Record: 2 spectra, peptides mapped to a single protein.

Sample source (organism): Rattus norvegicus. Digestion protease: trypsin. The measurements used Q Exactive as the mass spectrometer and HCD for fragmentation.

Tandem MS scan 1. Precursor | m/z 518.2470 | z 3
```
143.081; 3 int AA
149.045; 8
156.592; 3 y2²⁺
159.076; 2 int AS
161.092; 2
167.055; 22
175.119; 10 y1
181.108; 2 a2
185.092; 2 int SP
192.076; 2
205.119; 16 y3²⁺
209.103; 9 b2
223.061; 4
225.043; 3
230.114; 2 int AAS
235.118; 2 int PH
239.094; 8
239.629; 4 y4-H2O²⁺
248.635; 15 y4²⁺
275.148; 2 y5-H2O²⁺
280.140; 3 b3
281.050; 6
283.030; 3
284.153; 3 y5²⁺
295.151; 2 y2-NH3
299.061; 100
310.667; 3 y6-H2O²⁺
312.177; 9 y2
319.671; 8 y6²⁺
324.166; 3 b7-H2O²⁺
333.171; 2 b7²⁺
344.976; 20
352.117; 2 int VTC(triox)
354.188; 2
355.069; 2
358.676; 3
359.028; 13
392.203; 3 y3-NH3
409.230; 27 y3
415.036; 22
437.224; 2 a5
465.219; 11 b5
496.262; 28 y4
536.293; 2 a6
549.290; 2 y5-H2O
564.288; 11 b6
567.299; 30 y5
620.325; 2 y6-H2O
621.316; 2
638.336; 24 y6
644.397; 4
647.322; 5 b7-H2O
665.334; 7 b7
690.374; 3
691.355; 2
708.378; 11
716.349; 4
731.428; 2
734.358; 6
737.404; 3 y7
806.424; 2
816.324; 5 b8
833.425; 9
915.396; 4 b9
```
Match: AHAGQVTC(triox)VAASPHR
Assignment confidence: 90%
Could also be: none close

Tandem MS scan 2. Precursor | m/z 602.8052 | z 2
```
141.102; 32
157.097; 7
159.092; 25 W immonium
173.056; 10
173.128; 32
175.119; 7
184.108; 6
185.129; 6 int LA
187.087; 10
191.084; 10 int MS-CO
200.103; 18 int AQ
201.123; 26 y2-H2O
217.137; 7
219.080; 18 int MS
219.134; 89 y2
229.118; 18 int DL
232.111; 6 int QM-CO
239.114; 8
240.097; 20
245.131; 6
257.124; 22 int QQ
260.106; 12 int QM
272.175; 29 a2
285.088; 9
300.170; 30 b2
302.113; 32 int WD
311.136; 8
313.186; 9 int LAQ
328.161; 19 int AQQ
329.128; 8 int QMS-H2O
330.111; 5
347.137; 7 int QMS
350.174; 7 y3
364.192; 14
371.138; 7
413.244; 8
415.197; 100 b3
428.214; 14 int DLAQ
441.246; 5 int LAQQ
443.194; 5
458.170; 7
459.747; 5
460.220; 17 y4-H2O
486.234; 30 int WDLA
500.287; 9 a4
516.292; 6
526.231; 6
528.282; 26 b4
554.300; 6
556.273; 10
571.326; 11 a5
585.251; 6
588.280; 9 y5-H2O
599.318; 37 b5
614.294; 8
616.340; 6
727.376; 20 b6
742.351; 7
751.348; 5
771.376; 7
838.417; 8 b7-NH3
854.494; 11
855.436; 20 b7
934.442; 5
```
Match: IWDLAQQMSL
Assignment confidence: 99%
Could also be: none close

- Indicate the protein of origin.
  Methylosome protein WDR77 (Wdr77, Q4QR85).

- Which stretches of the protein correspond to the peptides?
  IWDLAQQMSL (151-160), AHAGQVTCVAASPHR (165-179).

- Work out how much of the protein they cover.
  25/342 residues (7%).